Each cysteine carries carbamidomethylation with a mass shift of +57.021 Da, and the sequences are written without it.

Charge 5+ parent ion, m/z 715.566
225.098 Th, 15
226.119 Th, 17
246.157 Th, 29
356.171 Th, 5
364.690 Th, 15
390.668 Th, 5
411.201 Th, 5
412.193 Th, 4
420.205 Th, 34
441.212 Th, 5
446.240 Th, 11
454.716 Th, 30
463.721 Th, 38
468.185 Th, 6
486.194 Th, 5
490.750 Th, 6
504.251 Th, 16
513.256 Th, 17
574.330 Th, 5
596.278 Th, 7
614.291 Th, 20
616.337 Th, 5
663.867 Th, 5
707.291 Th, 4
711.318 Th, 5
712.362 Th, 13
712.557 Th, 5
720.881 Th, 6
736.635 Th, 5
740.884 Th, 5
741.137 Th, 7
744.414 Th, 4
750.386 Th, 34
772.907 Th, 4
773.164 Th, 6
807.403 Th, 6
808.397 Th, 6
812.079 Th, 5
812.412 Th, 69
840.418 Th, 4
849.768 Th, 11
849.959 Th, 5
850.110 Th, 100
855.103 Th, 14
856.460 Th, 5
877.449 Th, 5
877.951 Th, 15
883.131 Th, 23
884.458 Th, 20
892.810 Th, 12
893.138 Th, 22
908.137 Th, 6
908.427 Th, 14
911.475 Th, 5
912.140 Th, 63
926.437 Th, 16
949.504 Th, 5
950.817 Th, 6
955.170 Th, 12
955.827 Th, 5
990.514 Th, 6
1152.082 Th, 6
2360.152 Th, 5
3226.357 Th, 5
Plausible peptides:
#1 KSHSSSPQSVLWNRPQPSEDRLPSQQGLAEAR at M+1, probability 0.90
Modified residues: none
Chemical formula: C151H242N50O51
Monoisotopic mass: 3571.7880 Da
Share of listed intensity explained: 68%
Bond coverage: 12 of 31
Source protein: Phosphatidylinositol-3,5-bisphosphate 3-phosphatase MTMR14 (MTMR14, Q8NCE2)
Position in protein: 480-511
Protein's organism: Homo sapiens
Neutral mass: 3572.794 Da (M+1 peak)
Order not fixed by the main ion series: K1-S6, N13-Q16, P17-E19, D20-Q26, G27-L28, A29-E30, A31-R32
Explained peaks:
246.157	y2
446.240	y4
616.337	y6
720.881	y13 2+
877.449	y16 2+
750.386	y20 3+
812.412	y21 3+
850.110	y22 3+
883.131	y23 3+
912.140	y24 3+
614.291	b6
356.171	b7 2+
420.205	b8 2+
926.437	b9
463.721	b9 2+
513.256	b10 2+
596.278	b6-H2O
411.201	b8-H2O 2+
908.427	b9-H2O
454.716	b9-H2O 2+
504.251	b10-H2O 2+
225.098	internal SH
226.119	internal PQ
441.212	internal PSQQ
877.951	y16 2+ isotope

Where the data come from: The sample under study is from Homo sapiens. Proteins were subjected to digestion with trypsin. For these spectra the fragmentation method was HCD.